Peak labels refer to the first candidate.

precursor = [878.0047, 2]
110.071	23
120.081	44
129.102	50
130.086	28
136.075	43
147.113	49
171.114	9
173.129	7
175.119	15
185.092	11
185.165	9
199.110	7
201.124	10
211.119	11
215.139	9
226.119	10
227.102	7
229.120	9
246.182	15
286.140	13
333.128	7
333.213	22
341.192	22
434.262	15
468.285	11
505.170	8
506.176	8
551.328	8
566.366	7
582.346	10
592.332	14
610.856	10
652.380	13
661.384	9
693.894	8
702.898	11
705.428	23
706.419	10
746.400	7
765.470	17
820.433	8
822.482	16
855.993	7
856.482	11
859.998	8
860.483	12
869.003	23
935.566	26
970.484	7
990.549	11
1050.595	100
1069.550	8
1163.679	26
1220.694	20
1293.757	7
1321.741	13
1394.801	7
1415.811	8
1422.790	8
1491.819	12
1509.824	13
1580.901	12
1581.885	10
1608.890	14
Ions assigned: [(129.102, "y1-H2O"), (130.086, "y1-NH3"), (147.113, "y1"), (171.114, "int(LG)"), (185.092, "b2"), (201.124, "int(ID-CO)"), (215.139, "int(IT)"), (229.120, "int(ID)"), (246.182, "y2"), (286.140, "int(GID)"), (333.213, "y3"), (341.192, "b3"), (434.262, "y4"), (468.285, "b9^2+"), (551.328, "b5"), (582.346, "b11^2+"), (592.332, "y6"), (610.856, "b12^2+"), (652.380, "b6"), (661.384, "b13^2+"), (702.898, "b14-H2O^2+"), (705.428, "y7"), (746.400, "b15-H2O^2+"), (765.470, "b7"), (820.433, "y8"), (822.482, "b8"), (869.003, "precursor-H2O^2+"), (935.566, "b9"), (990.549, "y10"), (1050.595, "b10"), (1163.679, "b11"), (1220.694, "b12"), (1293.757, "a13"), (1321.741, "b13"), (1394.801, "a14"), (1422.790, "b14"), (1491.819, "b15-H2O"), (1509.824, "b15"), (1580.901, "a16"), (1608.890, "b16")]
Peptide: (+42.01)-AARPITLGIDLGTTSVK (prob. 99%)
Calculated mass: 1753.9938 Da; Intensity explained: 71%; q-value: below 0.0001; Taxon: Homo sapiens; Order taken from the database: A1-A2, P4-I5

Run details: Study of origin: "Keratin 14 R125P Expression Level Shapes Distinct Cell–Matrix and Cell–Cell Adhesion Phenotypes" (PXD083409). Sample source (organism): Homo sapiens. The sample: material: integrin adhesion complexes from keratinocytes; time: 72 h culture; extract: DTBP-crosslinked integrin adhesion complex isolation, in-gel trypsin digestion. Proteins were proteolysed with trypsin. The data come from Q Exactive HF.